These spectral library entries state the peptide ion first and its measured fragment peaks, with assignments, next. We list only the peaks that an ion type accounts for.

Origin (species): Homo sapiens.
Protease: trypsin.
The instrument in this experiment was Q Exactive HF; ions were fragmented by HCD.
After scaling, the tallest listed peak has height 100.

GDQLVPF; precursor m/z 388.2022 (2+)
```text
414.197	13 "b4"
386.204	11 "a4"
341.217	6 "internal-QLV"
301.114	57 "b3"
283.104	6 "b3-H2O"
263.139	100 "y2"
244.092	5 "internal-DQ"
242.150	8 "internal-QL"
214.156	5 "internal-QL-CO"
173.056	15 "b2"
166.086	14 "y1"
145.061	11 "a2"
120.081	25 "Imm-F"
101.071	45 "Imm-Q"
```
Estimated confidence: high

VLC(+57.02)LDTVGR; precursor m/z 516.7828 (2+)
```text
933.487	7 "y8"
820.398	65 "y7"
660.368	26 "y6"
547.283	30 "y5"
432.259	21 "y4"
410.702	6 "y7++"
373.189	10 "b3"
331.209	6 "y3"
232.140	13 "y2"
213.160	44 "b2"
185.165	100 "a2"
175.119	29 "y1"
133.043	39 "Imm-C(cam)"
```
Estimated confidence: fairly high